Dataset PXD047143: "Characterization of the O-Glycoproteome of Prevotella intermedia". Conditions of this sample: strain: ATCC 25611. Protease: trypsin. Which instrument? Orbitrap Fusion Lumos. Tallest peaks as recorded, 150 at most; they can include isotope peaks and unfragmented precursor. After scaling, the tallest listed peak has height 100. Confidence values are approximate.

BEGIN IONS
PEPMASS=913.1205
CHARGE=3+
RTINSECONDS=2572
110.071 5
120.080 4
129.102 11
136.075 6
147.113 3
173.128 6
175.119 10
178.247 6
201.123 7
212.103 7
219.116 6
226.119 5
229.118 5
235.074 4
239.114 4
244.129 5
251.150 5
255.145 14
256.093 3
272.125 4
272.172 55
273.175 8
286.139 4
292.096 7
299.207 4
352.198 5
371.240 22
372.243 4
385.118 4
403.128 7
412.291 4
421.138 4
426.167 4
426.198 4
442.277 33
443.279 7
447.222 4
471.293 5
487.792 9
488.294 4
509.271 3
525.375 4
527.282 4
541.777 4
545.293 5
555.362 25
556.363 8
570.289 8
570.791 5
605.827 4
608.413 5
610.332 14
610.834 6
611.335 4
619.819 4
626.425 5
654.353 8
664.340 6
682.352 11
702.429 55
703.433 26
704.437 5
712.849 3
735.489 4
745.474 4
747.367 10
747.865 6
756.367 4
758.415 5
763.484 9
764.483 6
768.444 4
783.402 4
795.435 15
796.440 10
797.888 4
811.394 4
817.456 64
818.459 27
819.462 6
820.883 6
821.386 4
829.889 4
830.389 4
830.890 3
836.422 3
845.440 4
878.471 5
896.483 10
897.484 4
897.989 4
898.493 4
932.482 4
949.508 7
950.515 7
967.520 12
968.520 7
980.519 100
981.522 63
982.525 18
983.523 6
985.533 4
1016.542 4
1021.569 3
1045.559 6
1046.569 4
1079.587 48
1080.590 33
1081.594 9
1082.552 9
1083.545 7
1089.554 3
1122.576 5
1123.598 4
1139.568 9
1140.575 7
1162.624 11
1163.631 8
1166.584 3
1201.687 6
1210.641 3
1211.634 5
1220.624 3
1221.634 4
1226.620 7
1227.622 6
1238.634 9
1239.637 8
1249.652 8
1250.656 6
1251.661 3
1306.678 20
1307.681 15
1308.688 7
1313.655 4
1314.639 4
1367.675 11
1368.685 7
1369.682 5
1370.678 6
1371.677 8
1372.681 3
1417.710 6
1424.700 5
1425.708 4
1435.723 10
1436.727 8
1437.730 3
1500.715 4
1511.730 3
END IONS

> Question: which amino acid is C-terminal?
Arginine, written R.

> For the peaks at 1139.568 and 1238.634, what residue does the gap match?
With a residue mass of 99.068, valine (V) matches the gap of 99.066.

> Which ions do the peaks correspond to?
110.071: immonium H; 120.080: immonium F; 136.075: immonium Y; 173.128: a2; 175.119: y1; 201.123: b2; 229.118: int. VE; 235.074: int. SM[+15.9949]; 239.114: int. TH; 244.129: int. DK; 251.150: int. HL; 255.145: y2-NH3; 272.125: int. N[+0.9840]GV; 272.172: y2; 273.175: y2 isotope; 286.139: int. GVE; 292.096: int. GSM[+15.9949]; 352.198: int. THL; 371.240: y3; 372.243: y3 isotope; 421.138: int. EGSM[+15.9949]; 426.167: int. YDF; 442.277: y4; 443.279: y4 isotope; 447.222: int. DFLA; 527.282: b5-H2O; 541.777: b10^2+; 545.293: b5; 555.362: y5; 556.363: y5 isotope; 570.289: b11^2+; 570.791: b11^2+ isotope; 619.819: b12^2+; 654.353: a6; 664.340: b6-H2O; 682.352: b6; 702.429: y6; 703.433: y6 isotope; 704.437: y6 2nd isotope; 712.849: b14^2+; 747.367: b15-H2O^2+; 747.865: b15-H2O^2+ isotope; 756.367: b15^2+; 795.435: b7; 796.440: b7 isotope; 817.456: y7; 818.459: y7 isotope; 819.462: y7 2nd isotope; 820.883: b16-H2O^2+; 821.386: b16-H2O^2+ isotope; 829.889: b16^2+; 830.389: b16^2+ isotope; 830.890: b16^2+ 2nd isotope; 878.471: b8-H2O; 896.483: b8; 897.484: b8 isotope; 898.493: b8 2nd isotope; 949.508: b9-H2O; 950.515: b9-H2O isotope; 967.520: b9; 968.520: b9 isotope; 980.519: y8; 981.522: y8 isotope; 982.525: y8 2nd isotope; 983.523: y8 3rd isotope; 1079.587: y9; 1080.590: y9 isotope; 1081.594: y9 2nd isotope; 1082.552: b10; 1139.568: b11; 1140.575: b11 isotope; 1162.624: y10-CH4SO; 1163.631: y10-CH4SO isotope; 1210.641: a12; 1220.624: b12-H2O; 1221.634: b12-H2O isotope; 1226.620: y10; 1227.622: y10 isotope; 1238.634: b12; 1239.637: b12 isotope; 1249.652: y11-CH4SO; 1250.656: y11-CH4SO isotope; 1251.661: y11-CH4SO 2nd isotope; 1306.678: y12-CH4SO; 1307.681: y12-CH4SO isotope; 1308.688: y12-CH4SO 2nd isotope; 1313.655: y11; 1367.675: b13; 1368.685: b13 isotope; 1369.682: b13 2nd isotope; 1370.678: y12; 1371.677: y12 isotope; 1372.681: y12 2nd isotope; 1424.700: b14; 1425.708: b14 isotope; 1435.723: y13-CH4SO; 1436.727: y13-CH4SO isotope; 1437.730: y13-CH4SO 2nd isotope; 1511.730: b15

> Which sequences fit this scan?
LSDKTHLTAN[+0.9840]GVEGSM[+15.9949]VYDFLAVPR [confident]

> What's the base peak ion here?
The m/z 980.519 peak is y8, meaning the last 8 residues (YDFLAVPR), charge 1+.

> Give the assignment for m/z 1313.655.
m/z 1313.655: y11, the last 11 residues (SMVYDFLAVPR), charge 1+.

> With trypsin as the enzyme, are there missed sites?
Missed cleavages: 1; C-terminal to K4.